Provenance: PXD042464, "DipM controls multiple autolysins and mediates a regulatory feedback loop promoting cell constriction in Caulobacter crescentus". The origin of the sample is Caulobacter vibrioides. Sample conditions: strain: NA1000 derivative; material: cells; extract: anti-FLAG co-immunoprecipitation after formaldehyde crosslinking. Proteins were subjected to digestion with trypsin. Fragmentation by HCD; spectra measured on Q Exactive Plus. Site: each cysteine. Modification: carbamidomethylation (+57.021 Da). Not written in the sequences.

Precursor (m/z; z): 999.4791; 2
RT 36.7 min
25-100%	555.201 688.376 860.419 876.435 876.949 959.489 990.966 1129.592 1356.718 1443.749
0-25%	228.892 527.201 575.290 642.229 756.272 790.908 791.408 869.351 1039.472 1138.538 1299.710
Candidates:
1. MDGNHSGGLGLVGDIGGTNAR - 99%
Mods: none | Precursor error: +2.6 ppm | Bonds covered: 11 of 20 | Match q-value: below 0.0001 | Source protein: Glucokinase (glk, B8GXA8) | Position in protein: 1-21 | Organism: Caulobacter vibrioides | Measured neutral mass: 1996.944 Da | Residues the ladder does not order: M1-D2, G3-N4, G10-L11, G13-D14, G16-R21
Annotated peaks: 527.201 = a5, 555.201 = b5, 575.290 = y6, 642.229 = b6, 688.376 = y7, 756.272 = b8, 790.908 = y17++, 791.408 = y17++ 13C, 860.419 = y9, 869.351 = b9, 876.435 = y19++, 959.489 = y10, 990.966 = precursor-NH3++, 1039.472 = b11, 1129.592 = y12, 1138.538 = b12, 1299.710 = y14, 1356.718 = y15, 1443.749 = y16